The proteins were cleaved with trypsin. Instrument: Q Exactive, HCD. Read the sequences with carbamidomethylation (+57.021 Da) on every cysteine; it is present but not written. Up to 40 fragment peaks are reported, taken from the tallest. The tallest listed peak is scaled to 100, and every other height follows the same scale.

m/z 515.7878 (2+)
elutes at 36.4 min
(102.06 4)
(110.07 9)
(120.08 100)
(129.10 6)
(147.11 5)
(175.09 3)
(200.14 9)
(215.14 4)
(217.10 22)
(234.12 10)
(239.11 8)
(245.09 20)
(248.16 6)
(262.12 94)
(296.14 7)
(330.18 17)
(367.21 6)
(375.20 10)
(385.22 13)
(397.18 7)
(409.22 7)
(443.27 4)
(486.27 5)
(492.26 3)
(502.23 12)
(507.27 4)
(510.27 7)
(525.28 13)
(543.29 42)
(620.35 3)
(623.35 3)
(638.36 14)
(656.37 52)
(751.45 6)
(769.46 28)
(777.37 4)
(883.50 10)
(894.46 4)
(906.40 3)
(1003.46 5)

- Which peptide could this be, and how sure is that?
  FNILGTHTK
Posterior probability: 99%

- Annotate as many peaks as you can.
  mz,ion
147.11,y1+ +K
248.16,y2+ +T
385.22,y3+ +H
486.27,y4+ +T
543.29,y5+ +G
656.37,y6+ +L
769.46,y7+ +I
883.50,y8+ +N
262.12,b2+ +FN
375.20,b3+ +I
129.10,y1-H2O+
367.21,y3-H2O+
525.28,y5-H2O+
638.36,y6-H2O+
751.45,y7-H2O+
245.09,b2-NH3+
234.12,a2+
239.11,internal-TH
296.14,internal-GTH
397.18,internal-GTHT
409.22,internal-LGTH
110.07,imm. H
120.08,imm. F

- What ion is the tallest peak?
  The ion at m/z 120.08 is imm. F, corresponding to the immonium ion of phenylalanine.

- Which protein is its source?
  Signal transducer and activator of transcription 1-alpha/beta (STAT1, P42224), residues 380 to 388.

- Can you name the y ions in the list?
  y1, y2, y3, y4, y5, y6, y7 and y8.

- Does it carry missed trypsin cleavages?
  There are none.